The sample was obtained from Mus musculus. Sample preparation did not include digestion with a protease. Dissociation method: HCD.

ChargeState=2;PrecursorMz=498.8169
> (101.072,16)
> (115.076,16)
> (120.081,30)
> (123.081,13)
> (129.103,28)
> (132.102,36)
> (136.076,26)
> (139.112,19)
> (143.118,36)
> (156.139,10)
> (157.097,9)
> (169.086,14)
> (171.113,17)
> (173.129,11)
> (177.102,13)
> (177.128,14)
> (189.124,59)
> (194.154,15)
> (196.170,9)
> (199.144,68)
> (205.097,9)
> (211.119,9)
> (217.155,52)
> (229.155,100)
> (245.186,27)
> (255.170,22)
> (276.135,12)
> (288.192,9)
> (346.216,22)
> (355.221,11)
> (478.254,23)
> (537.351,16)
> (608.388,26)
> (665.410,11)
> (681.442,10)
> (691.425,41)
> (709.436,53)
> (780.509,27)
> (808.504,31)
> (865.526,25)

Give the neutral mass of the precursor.
995.619 Da, i.e. (m/z − 1.00728) × 2.

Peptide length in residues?
10 residues long.

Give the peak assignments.
132.10 is y1 +L | 189.12 is y2 +G | 288.19 is y3 +V | 537.35 is b5 | 608.39 is b6 +A | 709.44 is b7 +T | 355.22 is b7++ | 808.50 is b8 +V | 865.53 is b9 +G | 171.11 is y2-H2O | 211.12 is b2-NH3 | 691.43 is b7-H2O | 346.22 is b7-H2O++ | 681.44 is a7 | 780.51 is a8

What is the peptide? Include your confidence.
ARPLVATVGL - very strong

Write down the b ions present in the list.
b5, b6, b7, b8 and b9.

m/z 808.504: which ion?
The ion b8 accounts for m/z 808.504: the first 8 residues (ARPLVATV), charge 1+.

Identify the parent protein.
Cytochrome b-c1 complex subunit Rieske, mitochondrial (Uqcrfs1, Q9CR68), residues 61 to 70.

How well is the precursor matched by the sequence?
That is an error of +6.5 ppm, since the calculated m/z is 498.8137.